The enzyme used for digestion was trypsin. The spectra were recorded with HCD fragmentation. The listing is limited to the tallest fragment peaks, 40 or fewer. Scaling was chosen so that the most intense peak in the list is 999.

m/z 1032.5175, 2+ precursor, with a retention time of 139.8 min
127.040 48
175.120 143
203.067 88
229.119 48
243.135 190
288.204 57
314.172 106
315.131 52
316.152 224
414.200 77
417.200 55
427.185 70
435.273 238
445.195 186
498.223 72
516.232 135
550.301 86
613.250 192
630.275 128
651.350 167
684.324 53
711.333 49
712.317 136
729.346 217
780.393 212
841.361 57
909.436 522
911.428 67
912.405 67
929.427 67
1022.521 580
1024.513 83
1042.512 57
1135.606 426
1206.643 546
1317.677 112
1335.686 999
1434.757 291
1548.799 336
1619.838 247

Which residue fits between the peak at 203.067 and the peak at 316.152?
A residue mass of 113.084, that of leucine or isoleucine (L/I), matches the observed gap of 113.085.

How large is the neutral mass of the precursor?
2063.020 Da, obtained as 2 × (m/z − 1.00728).

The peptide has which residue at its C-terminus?
Arginine (R).

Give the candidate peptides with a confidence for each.
SDLEANVEALTQ[Deamidated]EIDFLR, 99%

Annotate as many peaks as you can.
175.120: y1; 203.067: b2; 229.119: internal DL; 243.135: internal LE; 288.204: y2; 314.172: internal LEA; 315.131: internal EAN; 316.152: b3; 414.200: internal EANV; 417.200: a4; 427.185: b4-H2O; 435.273: y3; 445.195: b4; 498.223: b5-H2O; 516.232: b5; 550.301: y4; 613.250: b6-NH3; 630.275: b6; 711.333: b7-H2O; 712.317: b7-NH3; 729.346: b7; 841.361: b8-NH3; 912.405: b9-NH3; 929.427: b9; 1022.521: y8; 1042.512: b10; 1135.606: y9; 1206.643: y10; 1317.677: y11-H2O; 1335.686: y11; 1434.757: y12; 1548.799: y13; 1619.838: y14

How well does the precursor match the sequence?
The error is +7.1 ppm relative to the theoretical m/z of 1032.5102.

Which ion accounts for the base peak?
The peak at m/z 1335.686 is assigned to y11, which represents the last 11 residues (EALTQEIDFLR), charge 1+.